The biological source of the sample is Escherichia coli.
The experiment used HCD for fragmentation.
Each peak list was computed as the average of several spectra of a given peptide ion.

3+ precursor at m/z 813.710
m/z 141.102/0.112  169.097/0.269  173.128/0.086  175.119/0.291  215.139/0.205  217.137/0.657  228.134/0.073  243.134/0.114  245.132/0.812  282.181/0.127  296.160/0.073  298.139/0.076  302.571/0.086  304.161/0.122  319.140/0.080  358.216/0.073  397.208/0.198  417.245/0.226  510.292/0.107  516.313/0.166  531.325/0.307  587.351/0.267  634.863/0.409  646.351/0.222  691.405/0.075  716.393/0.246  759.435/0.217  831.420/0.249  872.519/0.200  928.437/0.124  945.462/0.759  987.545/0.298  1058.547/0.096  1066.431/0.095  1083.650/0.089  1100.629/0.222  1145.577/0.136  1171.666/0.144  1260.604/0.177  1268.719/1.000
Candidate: ELAGW[Trp->Kynurenin]MC[Carbamidomethyl]DVLDSINDEAVIER 0.99
Mods: oxidation to kynurenine on W5 and carbamidomethylation on C7
Molecular formula: C102H163N27O38S2
Theoretical neutral mass: 2438.1094 Da
Share of listed intensity explained: 37%
Bonds covered: 13 of 20
From protein: Serine hydroxymethyltransferase (glyA, P0A825)
Protein positions: 381-401
Order not fixed by the main ion series: E1-L2, A3-V9
Ions assigned:
| m/z | ion |
|---|---|
| 175.119 | y1 |
| 304.161 | y2 |
| 417.245 | y3 |
| 516.313 | y4 |
| 587.351 | y5 |
| 716.393 | y6 |
| 831.420 | y7 |
| 945.462 | y8 |
| 1058.547 | y9 |
| 1145.577 | y10 |
| 1260.604 | y11 |
| 243.134 | b2 |
| 1066.431 | b9 |
| 928.437 | y8-NH3 |
| 296.160 | b3-H2O |
| 215.139 | a2 |
| 319.140 | internal AGW[Trp->Kynurenin] |